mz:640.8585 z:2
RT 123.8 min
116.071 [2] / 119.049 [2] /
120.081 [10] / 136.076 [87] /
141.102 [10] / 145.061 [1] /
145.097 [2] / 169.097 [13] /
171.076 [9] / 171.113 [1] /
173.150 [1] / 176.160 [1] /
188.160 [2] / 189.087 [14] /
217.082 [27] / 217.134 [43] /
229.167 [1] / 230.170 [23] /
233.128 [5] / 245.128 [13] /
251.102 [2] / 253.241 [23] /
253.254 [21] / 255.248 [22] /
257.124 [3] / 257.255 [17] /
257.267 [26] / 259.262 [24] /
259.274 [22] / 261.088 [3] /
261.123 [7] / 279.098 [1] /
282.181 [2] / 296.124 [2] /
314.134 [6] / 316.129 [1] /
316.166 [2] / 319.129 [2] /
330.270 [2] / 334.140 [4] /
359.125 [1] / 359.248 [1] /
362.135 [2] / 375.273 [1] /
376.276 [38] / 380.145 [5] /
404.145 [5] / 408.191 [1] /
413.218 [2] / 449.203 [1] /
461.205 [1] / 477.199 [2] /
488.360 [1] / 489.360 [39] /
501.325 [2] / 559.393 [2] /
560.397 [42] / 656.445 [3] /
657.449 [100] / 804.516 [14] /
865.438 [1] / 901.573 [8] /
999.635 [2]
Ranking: {"TDYPFPALK[TMT6plex]": "very high, 99%"}
Calculated mass: 1279.7015 Da | Explained intensity: 70% | Cleavages seen: 7 of 8 | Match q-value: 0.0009 | Observed mass: 1279.702 Da
Assignments:
ion	m/z
immonium F	120.08
immonium Y	136.08
int. PA-CO	141.10
int. PA	169.10
a2	189.09
b2	217.08
int. PF-CO	217.13
whole tag	230.17
int. YP-CO	233.13
int. PF	245.13
int. DY-CO	251.10
int. YP	261.12
int. DY	279.10
int. PAL	282.18
int. FPA	316.17
y1-NH3	359.25
b3-H2O	362.14
y1	376.28
b3	380.15
int. YPF	408.19
int. PFPA	413.22
a4	449.20
b4	477.20
y2	489.36
y3	560.40
y4	657.45
y5	804.52
y6	901.57

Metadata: Source species: Mytilus galloprovincialis. The sample: material: oocytes; multiplexed conditions: seawater control, DMSO 1.5 M, ethylene glycol 1.5 M, each cryoprotectant with flash freezing or monitored slow freezing; fraction: 4. The protein sample was treated with trypsin for digestion. Acquisition instrument: LTQ Orbitrap Elite.